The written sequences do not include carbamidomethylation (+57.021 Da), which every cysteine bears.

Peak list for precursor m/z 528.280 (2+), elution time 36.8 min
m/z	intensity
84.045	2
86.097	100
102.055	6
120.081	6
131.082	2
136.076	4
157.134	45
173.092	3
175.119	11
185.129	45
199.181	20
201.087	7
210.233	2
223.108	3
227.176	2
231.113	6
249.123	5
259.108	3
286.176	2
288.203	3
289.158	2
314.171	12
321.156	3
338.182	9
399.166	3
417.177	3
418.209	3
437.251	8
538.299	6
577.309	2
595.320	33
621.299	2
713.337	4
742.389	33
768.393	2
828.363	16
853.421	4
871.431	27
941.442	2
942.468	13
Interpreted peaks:
- 84.05: immonium E-18
- 86.10: immonium L/I
- 102.06: immonium E
- 120.08: immonium F
- 136.08: immonium Y
- 157.13: a2
- 173.09: internal AE-28
- 175.12: y1
- 185.13: b2
- 201.09: internal AE
- 286.18: a3
- 289.16: y5-18^2
- 314.17: b3
- 321.16: y2-17
- 338.18: y2
- 437.25: y3
- 538.30: y4
- 577.31: y5-18
- 595.32: y5
- 742.39: y6
- 853.42: y7-18
- 871.43: y7
- 942.47: y8
Candidate: LAEFGTVYR [secure]
Elemental formula: C49H74N12O14 | Share of listed intensity explained: 82% | Bond coverage: 8 of 8 | Protein: Threonine--tRNA ligase (thrS, Q55806) | Species: Synechocystis sp.

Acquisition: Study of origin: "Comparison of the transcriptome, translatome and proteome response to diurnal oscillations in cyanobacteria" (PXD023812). The biological source of the sample is Synechocystis sp. PCC 6803 substr. GT-I. Recorded for this sample: strain: PCC 6803 substrain GT-I; material: cells; medium: BG-11; setting: turbidostat photobioreactor, artificial day-night light regime, 7% CO2. Digested with trypsin. Instrument: Q Exactive HF; fragmentation: HCD.